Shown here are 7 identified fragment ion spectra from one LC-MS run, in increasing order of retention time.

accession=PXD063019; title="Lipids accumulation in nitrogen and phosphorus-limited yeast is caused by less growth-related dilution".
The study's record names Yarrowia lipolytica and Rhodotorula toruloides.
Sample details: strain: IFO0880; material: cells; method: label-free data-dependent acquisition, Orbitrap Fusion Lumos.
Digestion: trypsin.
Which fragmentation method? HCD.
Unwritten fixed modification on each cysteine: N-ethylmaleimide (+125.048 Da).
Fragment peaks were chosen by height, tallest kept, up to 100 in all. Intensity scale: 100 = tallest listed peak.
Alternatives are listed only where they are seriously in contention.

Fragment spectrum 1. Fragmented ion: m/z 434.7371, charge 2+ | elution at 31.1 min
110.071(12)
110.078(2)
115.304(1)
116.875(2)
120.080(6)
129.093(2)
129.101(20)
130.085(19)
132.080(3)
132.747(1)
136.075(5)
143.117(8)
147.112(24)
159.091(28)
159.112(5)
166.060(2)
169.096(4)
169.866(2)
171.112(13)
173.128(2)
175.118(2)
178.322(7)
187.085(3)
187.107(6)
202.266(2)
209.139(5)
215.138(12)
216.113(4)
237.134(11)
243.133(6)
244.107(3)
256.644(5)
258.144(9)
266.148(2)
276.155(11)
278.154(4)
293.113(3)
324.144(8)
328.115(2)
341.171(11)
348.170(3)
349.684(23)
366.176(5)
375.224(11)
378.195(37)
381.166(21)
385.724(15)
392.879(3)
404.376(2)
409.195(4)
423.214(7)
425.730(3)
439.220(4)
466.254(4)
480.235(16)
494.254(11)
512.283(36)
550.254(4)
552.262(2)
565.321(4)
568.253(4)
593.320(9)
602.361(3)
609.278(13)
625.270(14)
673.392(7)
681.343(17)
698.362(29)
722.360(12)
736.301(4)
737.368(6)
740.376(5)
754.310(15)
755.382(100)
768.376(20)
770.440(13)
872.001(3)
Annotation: {"y1+": 147.112, "y2+": 276.155, "y3+": 375.224, "y4+": 512.283, "y4++": 256.644, "y5+": 698.362, "y5++": 349.684, "y6+": 755.382, "y6++": 378.195, "b2+": 171.112, "b4+": 494.254, "b5+": 593.320, "b6+": 722.360, "y1-H2O+": 129.101, "y1-NH3+": 130.085, "y2-H2O+": 258.144, "y5-NH3++": 341.171, "y6-H2O+": 737.368, "a2+": 143.117, "a4+": 466.254, "a5+": 565.321, "precursor-H2O++": 425.730, "int HV-CO": 209.139, "int GW-CO": 216.113, "int HV": 237.134, "int GW": 244.107, "int WH": 324.144, "int HVE": 366.176, "int GWH": 381.166, "int WHV": 423.214, "int GWHV": 480.235, "imm H": 110.071, "imm W": 159.091}
Best hit: LGWHVEK
Match probability: 99%
Close rivals: nothing close
Calculated monoisotopic mass: 867.4603 Da
Bond coverage: 6 of 6

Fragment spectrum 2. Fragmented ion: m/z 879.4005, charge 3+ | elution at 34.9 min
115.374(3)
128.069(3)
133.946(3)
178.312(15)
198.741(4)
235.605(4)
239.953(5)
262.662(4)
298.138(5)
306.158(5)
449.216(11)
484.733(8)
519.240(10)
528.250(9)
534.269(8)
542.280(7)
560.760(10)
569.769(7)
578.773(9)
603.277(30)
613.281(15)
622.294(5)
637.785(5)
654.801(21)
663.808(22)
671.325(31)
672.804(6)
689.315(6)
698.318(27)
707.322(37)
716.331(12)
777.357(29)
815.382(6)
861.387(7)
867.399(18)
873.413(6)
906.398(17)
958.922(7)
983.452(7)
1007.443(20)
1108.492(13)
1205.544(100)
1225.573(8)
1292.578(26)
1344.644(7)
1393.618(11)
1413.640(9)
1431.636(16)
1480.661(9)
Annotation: {"y2+": 306.158, "y4+": 534.269, "y7+": 777.357, "y8+": 906.398, "y9+": 1007.443, "y10+": 1108.492, "y11+": 1205.544, "y11++": 603.277, "y12+": 1292.578, "y13+": 1393.618, "y14+": 1480.661, "y19++": 983.452, "b4+": 542.280, "b5+": 671.325, "b7++": 449.216, "b8++": 484.733, "b9++": 528.250, "b10++": 578.773, "b11++": 622.294, "b12++": 672.804, "b13+": 1431.636, "b13++": 716.331, "b15++": 815.382, "b18++": 958.922, "y12-H2O++": 637.785, "y17-H2O++": 861.387, "b9-H2O++": 519.240, "b10-H2O++": 569.769, "b11-H2O+": 1225.573, "b11-H2O++": 613.281, "b12-H2O++": 663.808, "b13-H2O+": 1413.640, "b13-H2O++": 707.322, "precursor-H2O+++": 873.413, "int PEA": 298.138}
Best hit: RFTHEPEASTSTSPTTEGADVEMR
Match probability: 99%
Close rivals: nothing close
Calculated monoisotopic mass: 2635.1820 Da
Bond coverage: 16 of 23

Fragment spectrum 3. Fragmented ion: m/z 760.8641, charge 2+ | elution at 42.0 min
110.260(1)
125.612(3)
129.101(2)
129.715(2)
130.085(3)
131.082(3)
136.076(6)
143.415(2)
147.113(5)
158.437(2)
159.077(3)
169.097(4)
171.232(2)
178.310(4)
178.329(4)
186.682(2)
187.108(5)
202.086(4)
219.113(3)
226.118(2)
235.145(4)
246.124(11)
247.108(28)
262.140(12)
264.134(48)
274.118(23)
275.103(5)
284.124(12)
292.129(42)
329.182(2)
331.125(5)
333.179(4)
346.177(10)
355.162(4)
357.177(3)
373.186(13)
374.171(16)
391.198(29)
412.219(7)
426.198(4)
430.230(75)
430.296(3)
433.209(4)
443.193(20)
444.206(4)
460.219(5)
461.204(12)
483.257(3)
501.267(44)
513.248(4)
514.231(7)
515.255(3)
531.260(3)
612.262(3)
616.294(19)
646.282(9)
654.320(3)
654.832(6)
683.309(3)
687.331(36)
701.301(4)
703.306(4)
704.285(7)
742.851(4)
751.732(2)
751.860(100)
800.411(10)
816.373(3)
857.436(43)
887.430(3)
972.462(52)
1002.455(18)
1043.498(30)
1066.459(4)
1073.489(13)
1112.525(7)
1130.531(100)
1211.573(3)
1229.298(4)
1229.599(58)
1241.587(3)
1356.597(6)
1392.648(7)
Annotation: {"y1+": 147.113, "y2+": 262.140, "y3+": 333.179, "y4+": 430.230, "y5+": 501.267, "y6+": 616.294, "y7+": 687.331, "y8+": 800.411, "y9+": 857.436, "y10+": 972.462, "y11+": 1043.498, "y12+": 1130.531, "y13+": 1229.599, "b2+": 292.129, "b3+": 391.198, "y1-H2O+": 129.101, "y1-NH3+": 130.085, "y4-H2O+": 412.219, "y5-H2O+": 483.257, "y11-H2O++": 513.248, "y12-H2O+": 1112.525, "b2-H2O+": 274.118, "b2-NH3+": 275.103, "b3-H2O+": 373.186, "b3-NH3+": 374.171, "b4-H2O+": 460.219, "b4-NH3+": 461.204, "b5-H2O+": 531.260, "b6-H2O+": 646.282, "b7-H2O+": 703.306, "b7-NH3+": 704.285, "b9-H2O+": 887.430, "b10-H2O+": 1002.455, "b11-H2O+": 1073.489, "b13-H2O+": 1241.587, "b14-H2O+": 1356.597, "a2+": 264.134, "precursor-H2O++": 751.860, "int SA-CO": 131.082, "int SA": 159.077, "int AP": 169.097, "int VS": 187.108, "int DAP": 284.124, "int SADG": 331.125, "int ADAP": 355.162, "int ADGL": 357.177, "imm Y": 136.076}
Best hit: QYVSADGLADAPADK
Match probability: 99%
Close rivals: nothing close
Calculated monoisotopic mass: 1519.7155 Da
Bond coverage: 13 of 14

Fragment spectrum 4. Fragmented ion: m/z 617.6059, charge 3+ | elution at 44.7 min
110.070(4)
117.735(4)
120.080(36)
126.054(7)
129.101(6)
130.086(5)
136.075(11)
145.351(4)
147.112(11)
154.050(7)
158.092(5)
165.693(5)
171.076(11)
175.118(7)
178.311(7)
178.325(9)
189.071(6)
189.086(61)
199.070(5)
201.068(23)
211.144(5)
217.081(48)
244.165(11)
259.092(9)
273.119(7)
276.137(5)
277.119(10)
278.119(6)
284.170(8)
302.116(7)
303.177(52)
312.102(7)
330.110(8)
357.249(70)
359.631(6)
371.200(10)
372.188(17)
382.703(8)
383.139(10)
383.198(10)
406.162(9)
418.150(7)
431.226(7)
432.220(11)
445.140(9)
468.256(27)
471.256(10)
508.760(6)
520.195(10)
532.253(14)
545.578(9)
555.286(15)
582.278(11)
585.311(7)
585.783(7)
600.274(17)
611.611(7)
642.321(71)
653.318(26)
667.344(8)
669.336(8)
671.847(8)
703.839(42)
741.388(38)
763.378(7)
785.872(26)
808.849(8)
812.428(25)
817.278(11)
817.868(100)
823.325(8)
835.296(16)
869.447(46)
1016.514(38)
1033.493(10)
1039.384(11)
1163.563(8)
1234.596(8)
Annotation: {"y1+": 147.112, "y2+": 284.170, "y3+": 371.200, "y4+": 468.256, "y5+": 555.286, "y6+": 642.321, "y7+": 741.388, "y8+": 812.428, "y9+": 869.447, "y10+": 1016.514, "y10++": 508.760, "y11++": 582.278, "y12+": 1234.596, "y13++": 653.318, "y14++": 703.839, "y15++": 817.868, "y15+++": 545.578, "b2+": 217.081, "b3+": 445.140, "b7+": 835.296, "b9+": 1039.384, "y1-H2O+": 129.101, "y1-NH3+": 130.086, "y15-CH4SO++": 785.872, "b2-H2O+": 199.070, "b7-H2O+": 817.278, "a2+": 189.086, "int FGA": 276.137, "int CT-CO": 302.116, "int CT-H2O": 312.102, "int CT": 330.110, "imm H": 110.070, "imm F": 120.080}
Best hit: SECTAAM[Oxidation]FGAVSSPSHK
Match probability: 99%
Close rivals: nothing close
Calculated monoisotopic mass: 1849.7975 Da
Bond coverage: 15 of 16

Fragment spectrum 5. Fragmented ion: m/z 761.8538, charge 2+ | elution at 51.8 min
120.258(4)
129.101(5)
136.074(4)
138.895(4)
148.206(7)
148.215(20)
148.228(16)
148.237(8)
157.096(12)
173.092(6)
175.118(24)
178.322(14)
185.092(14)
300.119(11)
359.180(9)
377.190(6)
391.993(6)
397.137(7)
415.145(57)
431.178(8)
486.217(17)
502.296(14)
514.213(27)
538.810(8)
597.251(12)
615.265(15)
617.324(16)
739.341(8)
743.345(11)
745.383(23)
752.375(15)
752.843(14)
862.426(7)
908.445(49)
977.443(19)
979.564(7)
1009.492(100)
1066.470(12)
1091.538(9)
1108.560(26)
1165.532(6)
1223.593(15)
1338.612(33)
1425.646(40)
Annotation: {"y1+": 175.118, "y4+": 502.296, "y5+": 617.324, "y6+": 745.383, "y7+": 908.445, "y8+": 1009.492, "y9+": 1108.560, "y10+": 1223.593, "y11+": 1338.612, "y12+": 1425.646, "b2+": 185.092, "b3+": 300.119, "b4+": 415.145, "b5+": 514.213, "b6+": 615.265, "y9-NH3+": 1091.538, "b4-H2O+": 397.137, "b6-H2O+": 597.251, "a2+": 157.096, "a5+": 486.217, "precursor-H2O++": 752.843, "int DDVT": 431.178, "imm Y": 136.074}
Best hit: PSDDVTYQDLVDR
Match probability: 99%
Close rivals: nothing close
Calculated monoisotopic mass: 1521.6947 Da
Bond coverage: 10 of 12

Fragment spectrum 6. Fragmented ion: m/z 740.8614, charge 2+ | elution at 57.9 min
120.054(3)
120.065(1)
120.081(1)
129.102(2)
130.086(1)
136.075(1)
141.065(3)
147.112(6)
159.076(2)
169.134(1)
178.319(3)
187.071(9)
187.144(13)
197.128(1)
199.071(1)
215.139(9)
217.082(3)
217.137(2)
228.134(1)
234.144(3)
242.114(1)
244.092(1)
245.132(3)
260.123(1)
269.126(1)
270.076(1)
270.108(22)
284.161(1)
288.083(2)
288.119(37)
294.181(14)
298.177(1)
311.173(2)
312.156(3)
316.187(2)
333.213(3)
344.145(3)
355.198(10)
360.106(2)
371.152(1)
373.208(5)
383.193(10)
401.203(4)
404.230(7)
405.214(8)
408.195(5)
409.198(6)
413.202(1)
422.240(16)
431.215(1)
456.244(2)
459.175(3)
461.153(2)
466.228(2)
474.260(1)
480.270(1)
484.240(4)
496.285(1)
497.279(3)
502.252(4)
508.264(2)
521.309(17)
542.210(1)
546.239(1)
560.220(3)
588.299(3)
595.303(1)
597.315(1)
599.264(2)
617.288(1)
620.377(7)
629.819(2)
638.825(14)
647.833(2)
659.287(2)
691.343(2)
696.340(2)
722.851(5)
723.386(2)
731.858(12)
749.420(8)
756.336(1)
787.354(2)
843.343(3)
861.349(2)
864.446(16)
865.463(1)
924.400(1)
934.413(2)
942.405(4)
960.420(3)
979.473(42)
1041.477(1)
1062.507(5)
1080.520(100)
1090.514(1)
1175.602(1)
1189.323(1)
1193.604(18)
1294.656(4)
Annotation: {"y1+": 147.112, "y2+": 294.181, "y3+": 422.240, "y4+": 521.309, "y5+": 620.377, "y6+": 749.420, "y7+": 864.446, "y8+": 979.473, "y9+": 1080.520, "y10+": 1193.604, "y11+": 1294.656, "y11++": 647.833, "b2+": 187.071, "b3+": 288.119, "b4+": 401.203, "b5+": 502.252, "b8+": 861.349, "b9+": 960.420, "y1-H2O+": 129.102, "y1-NH3+": 130.086, "y3-H2O+": 404.230, "y3-NH3+": 405.214, "y9-H2O+": 1062.507, "y10-H2O+": 1175.602, "y10-H2O++": 588.299, "y11-H2O++": 638.825, "y12-H2O++": 696.340, "b3-H2O+": 270.108, "b4-H2O+": 383.193, "b5-H2O+": 484.240, "b6-H2O+": 599.264, "b8-H2O+": 843.343, "b9-H2O+": 942.405, "b10-H2O+": 1041.477, "a2+": 159.076, "a3+": 260.123, "a4+": 373.208, "precursor-H2O++": 731.858, "int TL-CO": 187.144, "int TL-H2O": 197.128, "int DT-H2O": 199.071, "int TL": 215.139, "int DT": 217.082, "int VQ": 228.134, "int TLT-H2O": 298.177, "int TLT": 316.187, "int DEV": 344.145, "int DDE": 360.106, "int DTLT": 431.215, "int EVVQ": 456.244, "int DDEV": 459.175, "int TDDE": 461.153, "imm F": 120.081}
Best hit: ADTLTDDEVVQFK
Match probability: 99%
Close rivals: nothing close
Calculated monoisotopic mass: 1479.7093 Da
Bond coverage: 11 of 12

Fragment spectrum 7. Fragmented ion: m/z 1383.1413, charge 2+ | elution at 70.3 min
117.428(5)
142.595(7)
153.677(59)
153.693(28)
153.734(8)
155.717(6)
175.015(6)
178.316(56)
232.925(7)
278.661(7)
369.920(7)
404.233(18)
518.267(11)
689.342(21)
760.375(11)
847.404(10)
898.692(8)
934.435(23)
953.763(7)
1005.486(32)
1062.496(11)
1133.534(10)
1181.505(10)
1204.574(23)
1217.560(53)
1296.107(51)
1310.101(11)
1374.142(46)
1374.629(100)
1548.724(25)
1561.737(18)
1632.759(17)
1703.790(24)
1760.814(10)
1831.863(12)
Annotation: {"y3+": 404.233, "y4+": 518.267, "y6+": 689.342, "y7+": 760.375, "y8+": 847.404, "y9+": 934.435, "y10+": 1062.496, "y11+": 1133.534, "y12+": 1204.574, "y15+": 1548.724, "y17+": 1760.814, "y24++": 1296.107, "b9+": 1005.486, "b11+": 1217.560, "b14+": 1561.737, "b15+": 1632.759, "b16+": 1703.790, "b17+": 1831.863, "b25++": 1310.101, "precursor-H2O++": 1374.142, "precursor-NH3++": 1374.629}
Best hit: SSPMGELFRPDNMVAAQSSAGNNWAK
Match probability: 99%
Close rivals: nothing close
Calculated monoisotopic mass: 2764.2697 Da
Bond coverage: 13 of 25